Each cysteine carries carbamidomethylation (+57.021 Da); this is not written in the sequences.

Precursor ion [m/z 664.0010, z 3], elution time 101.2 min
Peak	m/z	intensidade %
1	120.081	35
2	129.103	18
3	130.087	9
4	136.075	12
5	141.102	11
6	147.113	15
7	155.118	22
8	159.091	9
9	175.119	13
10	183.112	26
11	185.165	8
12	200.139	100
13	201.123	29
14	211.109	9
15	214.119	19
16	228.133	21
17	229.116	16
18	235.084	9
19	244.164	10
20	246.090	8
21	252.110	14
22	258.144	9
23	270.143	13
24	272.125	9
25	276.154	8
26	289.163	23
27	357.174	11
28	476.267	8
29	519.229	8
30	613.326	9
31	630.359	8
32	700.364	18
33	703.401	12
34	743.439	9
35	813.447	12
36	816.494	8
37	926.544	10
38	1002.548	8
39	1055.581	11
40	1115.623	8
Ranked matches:
- NIEVMNSFELLSHTVEK (near certain, 99%)
Elemental formula: C87H140N22O29S
Monoisotopic mass: 1988.9877 Da
Error: -3.3 ppm
Neutral mass: 1988.981 Da
Residues whose order the peaks leave open: N1-I2, V4-F8, T14-V15
Annotation: 120.081 (imm F); 129.103 (y1-H2O); 130.087 (y1-NH3); 147.113 (y1); 183.112 (internal LS-H2O); 200.139 (a2); 201.123 (internal LS); 211.109 (b2-NH3); 228.133 (b2); 229.116 (internal EV); 246.090 (internal MN); 258.144 (y2-H2O); 276.154 (y2); 357.174 (b3); 476.267 (y4); 613.326 (y5); 700.364 (y6); 813.447 (y7); 926.544 (y8); 1055.581 (y9)

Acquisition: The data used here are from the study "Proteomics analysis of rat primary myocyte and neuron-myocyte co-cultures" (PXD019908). Sampled organism(s): Rattus norvegicus. Experimental condition: material: neonatal cardiomyocyte and sympathetic neuron co-culture cells; treatment: co-culture with sympathetic stellate neurons. Proteins were proteolysed with trypsin. The experiment used Q Exactive as its mass spectrometer.